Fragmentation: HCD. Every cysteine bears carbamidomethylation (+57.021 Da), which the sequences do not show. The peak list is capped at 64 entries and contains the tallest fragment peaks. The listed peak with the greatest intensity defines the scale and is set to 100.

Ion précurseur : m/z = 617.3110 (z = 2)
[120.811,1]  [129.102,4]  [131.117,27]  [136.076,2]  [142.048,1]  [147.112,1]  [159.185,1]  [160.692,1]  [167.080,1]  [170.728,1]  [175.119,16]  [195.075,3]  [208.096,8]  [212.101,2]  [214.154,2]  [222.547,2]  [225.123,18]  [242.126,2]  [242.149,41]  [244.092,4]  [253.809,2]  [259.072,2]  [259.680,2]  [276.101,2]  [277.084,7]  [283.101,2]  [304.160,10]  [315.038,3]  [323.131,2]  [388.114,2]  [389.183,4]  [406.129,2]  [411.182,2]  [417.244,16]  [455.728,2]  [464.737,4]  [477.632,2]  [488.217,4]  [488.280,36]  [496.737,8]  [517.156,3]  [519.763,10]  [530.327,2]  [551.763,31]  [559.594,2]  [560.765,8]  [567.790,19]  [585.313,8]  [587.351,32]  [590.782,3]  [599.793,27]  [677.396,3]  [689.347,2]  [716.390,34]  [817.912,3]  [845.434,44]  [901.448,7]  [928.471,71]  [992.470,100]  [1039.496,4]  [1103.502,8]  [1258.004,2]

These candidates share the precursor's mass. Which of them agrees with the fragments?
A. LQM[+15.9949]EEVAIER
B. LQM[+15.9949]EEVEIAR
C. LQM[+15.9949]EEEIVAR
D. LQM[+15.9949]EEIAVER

A.

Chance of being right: 99%
Assigned peaks: y1 +R 175.119; y2 +E 304.160; y3 +I 417.244; y4 +A 488.280; y5 +V 587.351; y6 +E 716.390; y7 +E 845.434; y8 +M[+15.9949] 992.470; y8(2+) 496.737; y9(2+) +Q 560.765; b2 +LQ 242.149; b3 +M[+15.9949] 389.183; y8-CH4SO 928.471; y8-CH4SO(2+) 464.737; y9-NH3 1103.502; y9-H2O(2+) 551.763; b2-NH3 225.123; a2 214.154; p-CH4SO(2+) 585.313; int. M[+15.9949]E-H2O 259.072; int. QM[+15.9949] 276.101; int. M[+15.9949]E 277.084; int. M[+15.9949]EE-H2O 388.114; int. M[+15.9949]EE 406.129